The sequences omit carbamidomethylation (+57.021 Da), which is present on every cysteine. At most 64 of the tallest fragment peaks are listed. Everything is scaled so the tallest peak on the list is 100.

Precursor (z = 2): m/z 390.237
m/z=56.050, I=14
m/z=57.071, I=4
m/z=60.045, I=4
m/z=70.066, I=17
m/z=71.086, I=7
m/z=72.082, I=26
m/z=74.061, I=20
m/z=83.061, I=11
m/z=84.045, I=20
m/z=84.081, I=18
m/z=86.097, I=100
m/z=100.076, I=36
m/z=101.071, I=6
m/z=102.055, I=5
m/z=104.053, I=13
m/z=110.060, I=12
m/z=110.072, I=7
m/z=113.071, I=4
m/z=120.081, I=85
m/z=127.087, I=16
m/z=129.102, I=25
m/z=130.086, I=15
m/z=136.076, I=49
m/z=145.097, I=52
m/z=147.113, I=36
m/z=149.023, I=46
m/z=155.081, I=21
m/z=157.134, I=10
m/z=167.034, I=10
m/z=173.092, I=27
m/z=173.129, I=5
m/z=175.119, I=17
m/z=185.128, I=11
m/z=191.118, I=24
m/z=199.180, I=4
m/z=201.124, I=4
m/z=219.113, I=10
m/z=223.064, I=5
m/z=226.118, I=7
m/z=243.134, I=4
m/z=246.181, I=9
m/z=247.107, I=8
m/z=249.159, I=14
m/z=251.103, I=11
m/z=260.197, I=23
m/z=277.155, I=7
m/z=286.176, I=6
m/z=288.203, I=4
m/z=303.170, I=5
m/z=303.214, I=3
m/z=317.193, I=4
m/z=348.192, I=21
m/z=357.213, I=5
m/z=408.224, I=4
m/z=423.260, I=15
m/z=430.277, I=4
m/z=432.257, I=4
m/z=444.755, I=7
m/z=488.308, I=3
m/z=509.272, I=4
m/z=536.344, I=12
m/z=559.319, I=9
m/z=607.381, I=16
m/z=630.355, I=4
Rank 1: ATALYIK
Match probability: 0.99
Molecular formula: C37H62N8O10
Calculated mass: 778.4589 Da
Share of listed intensity explained: 46%
Bond coverage: 5 of 6
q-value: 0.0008
Protein: Zgc:85777 (zgc:85777, A0A8P4FYT5)
Protein positions: 353-359
Species: Dicentrarchus labrax
Precursor neutral mass: 778.459 Da
Stretches of unproven order: A1-T2
Marked peaks: y_1+ = 147.113, y_2+ = 260.197, y_3+ = 423.260, y_4+ = 536.344, y_5+ = 607.381, b_2+ = 173.092, b_4+ = 357.213, y_1-H2O+ = 129.102, y_1-NH3+ = 130.086, b_2-H2O+ = 155.081, b_3-H2O+ = 226.118, a_2+ = 145.097, internal-TAL = 286.176, internal-ALY = 348.192, imm T = 74.061, imm K-NH3 = 84.081, imm L/I = 86.097, imm Y = 136.076

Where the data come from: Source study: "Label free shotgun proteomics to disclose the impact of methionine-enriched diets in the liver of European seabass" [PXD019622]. Sampled organism(s): Dicentrarchus labrax. The sample: material: liver; time: 85 days of feeding. Digest: trypsin. MS instrument: Q Exactive.